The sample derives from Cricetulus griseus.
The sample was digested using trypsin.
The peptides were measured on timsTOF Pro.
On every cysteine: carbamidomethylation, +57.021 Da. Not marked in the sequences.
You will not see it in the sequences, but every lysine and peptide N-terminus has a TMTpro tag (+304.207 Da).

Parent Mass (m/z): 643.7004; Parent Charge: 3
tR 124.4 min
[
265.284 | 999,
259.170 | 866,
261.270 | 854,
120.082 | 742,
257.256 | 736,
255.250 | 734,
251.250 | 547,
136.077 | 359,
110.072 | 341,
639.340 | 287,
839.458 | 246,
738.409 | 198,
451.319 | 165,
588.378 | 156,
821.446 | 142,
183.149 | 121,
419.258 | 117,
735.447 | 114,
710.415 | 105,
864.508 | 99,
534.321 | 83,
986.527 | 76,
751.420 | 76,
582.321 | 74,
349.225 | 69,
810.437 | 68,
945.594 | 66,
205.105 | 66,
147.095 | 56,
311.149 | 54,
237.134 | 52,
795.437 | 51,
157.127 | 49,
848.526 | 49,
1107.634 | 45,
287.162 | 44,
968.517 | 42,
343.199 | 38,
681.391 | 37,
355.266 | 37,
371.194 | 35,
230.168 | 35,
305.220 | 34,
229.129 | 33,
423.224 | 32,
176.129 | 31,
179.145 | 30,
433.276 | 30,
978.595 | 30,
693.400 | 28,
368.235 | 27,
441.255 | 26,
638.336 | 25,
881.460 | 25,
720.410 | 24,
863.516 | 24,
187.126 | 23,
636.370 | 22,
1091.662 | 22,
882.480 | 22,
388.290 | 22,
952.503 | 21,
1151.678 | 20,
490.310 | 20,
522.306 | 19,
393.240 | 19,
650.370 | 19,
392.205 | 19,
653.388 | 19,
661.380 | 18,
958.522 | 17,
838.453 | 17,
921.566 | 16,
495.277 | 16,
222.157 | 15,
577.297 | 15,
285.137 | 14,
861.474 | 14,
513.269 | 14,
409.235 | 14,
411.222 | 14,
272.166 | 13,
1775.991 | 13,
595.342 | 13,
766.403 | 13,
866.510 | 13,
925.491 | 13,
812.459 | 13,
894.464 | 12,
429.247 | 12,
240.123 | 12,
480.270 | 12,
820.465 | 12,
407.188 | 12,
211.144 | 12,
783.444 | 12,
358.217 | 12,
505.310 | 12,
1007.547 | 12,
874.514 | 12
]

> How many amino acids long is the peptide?
14 amino acid residues.

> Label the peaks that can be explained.
y_3 +HPR	409.235
y_4 +L	522.306
y_5 +Q	650.370
y_6 +T	751.420
y_7 +L	864.508
b_1 +Q	433.276
b_2 +T	534.321
b_3 +F	681.391
b_4 +E	810.437
b_5 +A	881.460
b_6 +A	952.503
y_3-NH3	392.205
b_12-H2O++	820.465
a_3	653.388
imm. H	110.072
imm. F	120.082

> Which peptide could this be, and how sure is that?
QTFEAAILTQLHPR
Conf.: 99%

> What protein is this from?
Exosome complex component RRP41 (Exosc4, A0A8C2MNC3), residues 105 to 118.

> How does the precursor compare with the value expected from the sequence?
Expected m/z 643.7008; deviation -0.6 ppm.